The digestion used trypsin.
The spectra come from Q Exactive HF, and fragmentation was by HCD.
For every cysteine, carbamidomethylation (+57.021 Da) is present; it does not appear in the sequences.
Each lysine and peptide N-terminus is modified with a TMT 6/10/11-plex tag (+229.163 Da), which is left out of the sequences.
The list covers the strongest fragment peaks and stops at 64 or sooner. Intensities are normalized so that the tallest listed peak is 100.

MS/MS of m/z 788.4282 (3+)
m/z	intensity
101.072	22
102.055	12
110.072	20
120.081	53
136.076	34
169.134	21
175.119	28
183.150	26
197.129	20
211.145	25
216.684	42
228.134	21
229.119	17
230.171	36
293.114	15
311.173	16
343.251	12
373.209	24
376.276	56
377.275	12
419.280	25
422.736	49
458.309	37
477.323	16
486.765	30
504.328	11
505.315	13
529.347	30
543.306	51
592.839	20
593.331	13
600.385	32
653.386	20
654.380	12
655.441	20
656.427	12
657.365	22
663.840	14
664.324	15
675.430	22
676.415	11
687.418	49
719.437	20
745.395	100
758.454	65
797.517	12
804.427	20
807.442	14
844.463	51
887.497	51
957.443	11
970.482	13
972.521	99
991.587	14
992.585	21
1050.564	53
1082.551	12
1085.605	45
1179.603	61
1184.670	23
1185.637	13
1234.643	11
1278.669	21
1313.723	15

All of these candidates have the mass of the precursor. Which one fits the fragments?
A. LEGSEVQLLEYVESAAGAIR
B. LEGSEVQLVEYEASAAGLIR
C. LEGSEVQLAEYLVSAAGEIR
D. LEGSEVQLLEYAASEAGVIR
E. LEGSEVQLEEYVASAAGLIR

It's B: LEGSEVQLVEYEASAAGLIR.

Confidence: firm, 99%
Marked peaks: 101.072 [imm(Q)], 102.055 [imm(E)], 136.076 [imm(Y)], 175.119 [y1], 228.134 [internal VQ], 229.119 [internal EV], 230.171 [intact tag], 293.114 [internal EY], 343.251 [b1], 458.309 [y4], 529.347 [y5], 600.385 [y6], 687.418 [y7], 745.395 [b5], 758.454 [y8], 844.463 [b6], 887.497 [y9], 972.521 [b7], 1050.564 [y10], 1085.605 [b8], 1179.603 [y11], 1184.670 [b9], 1278.669 [y12], 1313.723 [b10]